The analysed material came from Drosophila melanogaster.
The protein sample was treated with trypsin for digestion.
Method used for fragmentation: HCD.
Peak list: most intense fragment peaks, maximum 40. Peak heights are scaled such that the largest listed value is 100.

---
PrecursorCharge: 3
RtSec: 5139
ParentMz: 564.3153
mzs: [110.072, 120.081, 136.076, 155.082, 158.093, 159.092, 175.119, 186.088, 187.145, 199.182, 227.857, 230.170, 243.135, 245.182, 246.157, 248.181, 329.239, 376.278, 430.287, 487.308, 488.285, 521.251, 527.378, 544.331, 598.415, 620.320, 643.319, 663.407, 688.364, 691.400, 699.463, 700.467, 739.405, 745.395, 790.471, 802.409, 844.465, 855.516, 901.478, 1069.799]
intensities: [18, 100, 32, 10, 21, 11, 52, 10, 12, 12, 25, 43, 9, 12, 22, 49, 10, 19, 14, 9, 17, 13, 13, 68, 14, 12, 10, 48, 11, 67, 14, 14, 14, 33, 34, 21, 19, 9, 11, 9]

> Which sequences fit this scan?
(tmt)-SLGGFVVNAELEAR
Posterior probability: 0.99
Other contenders: none found

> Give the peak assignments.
{"120.081": "F immonium", "158.093": "y1-NH3", "175.119": "y1", "186.088": "internal NA", "230.170": "intact tag", "243.135": "internal EL", "246.157": "y2", "430.287": "b2", "487.308": "b3", "488.285": "y4", "544.331": "b4", "663.407": "a5", "688.364": "y6", "691.400": "b5", "790.471": "b6", "802.409": "y7", "901.478": "y8"}

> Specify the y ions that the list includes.
y1, y2, y4, y6, y7 and y8.